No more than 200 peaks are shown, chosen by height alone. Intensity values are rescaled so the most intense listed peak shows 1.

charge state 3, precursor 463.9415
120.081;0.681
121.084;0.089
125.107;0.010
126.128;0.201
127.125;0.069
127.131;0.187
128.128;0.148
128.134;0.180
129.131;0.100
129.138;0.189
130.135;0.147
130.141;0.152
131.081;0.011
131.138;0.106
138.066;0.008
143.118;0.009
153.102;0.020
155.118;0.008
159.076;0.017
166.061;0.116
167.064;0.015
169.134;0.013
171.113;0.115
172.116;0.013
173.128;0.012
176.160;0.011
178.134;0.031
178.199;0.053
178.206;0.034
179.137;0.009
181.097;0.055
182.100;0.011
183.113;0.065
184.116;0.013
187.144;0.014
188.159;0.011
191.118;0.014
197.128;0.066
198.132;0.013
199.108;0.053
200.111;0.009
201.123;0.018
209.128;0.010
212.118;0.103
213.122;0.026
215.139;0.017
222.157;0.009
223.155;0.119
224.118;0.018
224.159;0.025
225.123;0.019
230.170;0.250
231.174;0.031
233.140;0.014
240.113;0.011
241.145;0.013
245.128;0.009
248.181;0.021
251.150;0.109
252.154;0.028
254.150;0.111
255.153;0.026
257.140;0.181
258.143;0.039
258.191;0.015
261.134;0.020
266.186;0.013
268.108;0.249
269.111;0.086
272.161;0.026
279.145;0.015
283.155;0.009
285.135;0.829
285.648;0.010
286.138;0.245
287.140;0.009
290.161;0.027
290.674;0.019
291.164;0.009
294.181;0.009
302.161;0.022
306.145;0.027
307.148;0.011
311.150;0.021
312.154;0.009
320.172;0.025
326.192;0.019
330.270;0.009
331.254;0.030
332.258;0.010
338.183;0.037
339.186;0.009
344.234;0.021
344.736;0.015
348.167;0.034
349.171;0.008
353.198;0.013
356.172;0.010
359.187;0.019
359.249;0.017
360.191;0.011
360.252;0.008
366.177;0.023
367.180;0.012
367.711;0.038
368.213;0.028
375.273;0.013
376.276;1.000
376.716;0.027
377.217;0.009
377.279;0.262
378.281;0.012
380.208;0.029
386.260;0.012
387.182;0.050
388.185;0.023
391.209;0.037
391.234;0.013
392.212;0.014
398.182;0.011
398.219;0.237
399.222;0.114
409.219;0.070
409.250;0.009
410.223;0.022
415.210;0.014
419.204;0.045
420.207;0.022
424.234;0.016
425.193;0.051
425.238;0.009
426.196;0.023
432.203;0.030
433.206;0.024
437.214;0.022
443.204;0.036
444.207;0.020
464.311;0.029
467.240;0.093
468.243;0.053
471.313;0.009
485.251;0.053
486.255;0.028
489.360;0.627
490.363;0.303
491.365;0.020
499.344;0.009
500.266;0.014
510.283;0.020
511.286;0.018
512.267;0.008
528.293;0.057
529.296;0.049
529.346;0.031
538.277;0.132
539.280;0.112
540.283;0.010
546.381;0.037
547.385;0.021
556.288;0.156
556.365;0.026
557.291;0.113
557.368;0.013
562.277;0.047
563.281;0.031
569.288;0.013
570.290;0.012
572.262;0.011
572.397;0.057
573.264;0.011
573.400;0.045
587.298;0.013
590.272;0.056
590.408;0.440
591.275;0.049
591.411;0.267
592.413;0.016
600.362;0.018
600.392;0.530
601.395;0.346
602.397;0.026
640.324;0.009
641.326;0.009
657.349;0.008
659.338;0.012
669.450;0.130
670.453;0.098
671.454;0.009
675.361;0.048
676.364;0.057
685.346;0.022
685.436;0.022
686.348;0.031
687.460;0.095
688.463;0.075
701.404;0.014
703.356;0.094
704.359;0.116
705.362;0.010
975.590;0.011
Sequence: FHISAFPTLK(tmt) [0.99]
Mods: a TMT 6/10/11-plex tag on K10
Formula: C65[13C]4H105N14[15N]O15
Monoisotopic mass: 1388.8019 Da
Explained intensity: 72%
Bonds covered: 8 of 9
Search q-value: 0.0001
Protein match: Protein disulfide-isomerase A5 (Pdia5, Q921X9)
Identified fragments:
376.276,y1
489.360,y2
590.408,y3
687.460,y4
344.234,y4++
285.135,b2
398.219,b3
485.251,b4
556.288,b5
703.356,b6
359.249,y1-NH3
572.397,y3-H2O
669.450,y4-H2O
380.208,b3-H2O
467.240,b4-H2O
538.277,b5-H2O
685.346,b6-H2O
257.140,a2
528.293,a5
675.361,a6
131.081,int(SA-CO)
159.076,int(SA)
171.113,int(PT-CO)
173.128,int(IS-CO)
181.097,int(PT-H2O)
183.113,int(IS-H2O)
187.144,int(TL-CO)
197.128,int(TL-H2O)
199.108,int(PT)
201.123,int(IS)
215.139,int(TL)
223.155,int(HI-CO)
245.128,int(FP)
251.150,int(HI)
254.150,int(ISA-H2O)
272.161,int(ISA)
306.145,int(SAF)
320.172,int(HIS-H2O)
338.183,int(HIS)
409.219,int(HISA)
120.081,imm(F)
230.170,whole tag
126.128,reporter
127.125,reporter
127.131,reporter
128.128,reporter
128.134,reporter
129.131,reporter
129.138,reporter
130.135,reporter
130.141,reporter
131.138,reporter
121.084,imm(F) isotope
172.116,int(PT-CO) isotope
182.100,int(PT-H2O) isotope
184.116,int(IS-H2O) isotope
198.132,int(TL-H2O) isotope
200.111,int(PT) isotope
224.159,int(HI-CO) isotope
231.174,whole tag isotope
252.154,int(HI) isotope
255.153,int(ISA-H2O) isotope
258.143,a2 isotope
286.138,b2 isotope
287.140,b2 2nd isotope
307.148,int(SAF) isotope
339.186,int(HIS) isotope
344.736,y4++ isotope
360.252,y1-NH3 isotope
377.279,y1 isotope
378.281,y1 2nd isotope
399.222,b3 isotope
410.223,int(HISA) isotope
468.243,b4-H2O isotope
486.255,b4 isotope
490.363,y2 isotope
491.365,y2 2nd isotope
557.291,b5 isotope
573.400,y3-H2O isotope
591.411,y3 isotope
592.413,y3 2nd isotope
670.453,y4-H2O isotope
671.454,y4-H2O 2nd isotope
688.463,y4 isotope

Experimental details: Origin (species): Mus musculus. Sample details: run type: fraction series; material: liver; genotype: Hlcs floxed; time: 24 h fasted; tmt mix: eGFP-injected control and iCre-injected Hlcs liver knockout; fraction: 11. Peptides were produced with trypsin as the protease. The peptide ions were fragmented by HCD; the mass spectrometer was Orbitrap Fusion Lumos.